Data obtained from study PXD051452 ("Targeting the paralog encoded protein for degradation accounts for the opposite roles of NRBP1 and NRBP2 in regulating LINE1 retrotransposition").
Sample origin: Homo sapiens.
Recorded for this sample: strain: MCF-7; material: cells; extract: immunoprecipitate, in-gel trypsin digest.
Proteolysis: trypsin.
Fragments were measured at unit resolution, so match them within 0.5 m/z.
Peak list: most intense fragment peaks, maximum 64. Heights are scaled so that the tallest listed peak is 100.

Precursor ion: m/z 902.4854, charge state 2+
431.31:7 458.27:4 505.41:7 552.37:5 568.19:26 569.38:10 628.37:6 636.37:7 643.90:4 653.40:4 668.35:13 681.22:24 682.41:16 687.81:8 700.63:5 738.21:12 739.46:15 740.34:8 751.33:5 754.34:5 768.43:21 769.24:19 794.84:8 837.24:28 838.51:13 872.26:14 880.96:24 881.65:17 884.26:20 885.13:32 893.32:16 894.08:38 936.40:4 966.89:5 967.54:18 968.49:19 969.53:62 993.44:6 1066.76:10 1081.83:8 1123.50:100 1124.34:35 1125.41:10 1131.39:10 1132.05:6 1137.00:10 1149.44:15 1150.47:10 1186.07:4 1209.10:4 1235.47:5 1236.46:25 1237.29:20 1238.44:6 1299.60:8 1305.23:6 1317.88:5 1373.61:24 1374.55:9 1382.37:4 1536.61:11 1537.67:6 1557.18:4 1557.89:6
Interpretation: [Delta:H(2)C(2)]-QLYHLGVVEAYSGLTK
Confidence in the match: 80%
Assigned peaks: y5+ 505.41 | y6+ 668.35 | y7+ 739.46 | y9+ 967.54 | y11+ 1123.50 | y12+ 1236.46 | y13+ 1373.61 | y14+ 1536.61 | b3+ 431.31 | b4+ 568.19 | b5+ 681.22 | b6+ 738.21 | b7+ 837.24 | b8+ 936.40 | b11+ 1299.60 | a5+ 653.40 | precursor-H2O++ 893.32 | b4+ M+1 569.38 | y7+ M+1 740.34 | y11+ M+1 1124.34 | y12+ M+1 1237.29 | y13+ M+1 1374.55 | y14+ M+1 1537.67